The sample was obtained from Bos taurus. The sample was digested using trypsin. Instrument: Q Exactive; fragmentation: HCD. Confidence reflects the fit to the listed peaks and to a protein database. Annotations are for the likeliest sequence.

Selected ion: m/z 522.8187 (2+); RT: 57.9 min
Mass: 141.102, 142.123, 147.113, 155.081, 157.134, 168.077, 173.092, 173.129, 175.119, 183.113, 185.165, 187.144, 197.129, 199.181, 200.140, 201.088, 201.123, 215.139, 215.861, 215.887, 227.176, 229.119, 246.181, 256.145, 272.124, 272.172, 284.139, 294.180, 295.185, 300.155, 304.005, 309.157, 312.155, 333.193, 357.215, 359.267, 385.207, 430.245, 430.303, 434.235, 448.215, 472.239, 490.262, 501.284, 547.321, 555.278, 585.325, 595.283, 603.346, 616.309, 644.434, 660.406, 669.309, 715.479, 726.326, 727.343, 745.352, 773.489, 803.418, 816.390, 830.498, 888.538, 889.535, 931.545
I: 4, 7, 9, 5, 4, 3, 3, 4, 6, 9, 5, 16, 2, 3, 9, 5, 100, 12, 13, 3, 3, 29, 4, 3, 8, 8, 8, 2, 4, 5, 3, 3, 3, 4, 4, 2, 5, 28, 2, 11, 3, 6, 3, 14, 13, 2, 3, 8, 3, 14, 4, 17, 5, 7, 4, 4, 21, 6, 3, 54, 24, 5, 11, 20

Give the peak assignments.
- 147.113: y1
- 187.144: a2
- 197.129: b2-H2O
- 215.139: b2
- 246.181: y2
- 312.155: b3-H2O
- 359.267: y3
- 430.303: y4
- 644.434: y6
- 715.479: y7
- 830.498: y8
- 931.545: y9

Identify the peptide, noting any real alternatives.
#1 ITDATLAIVK 0.99
Likely co-fragmented peptide: DLAEDAPWK (2+), giving b2 229.119, b3 300.155, y2 333.193, y3 430.245, y4 501.284, y5 616.309, y6 745.352, y7 816.390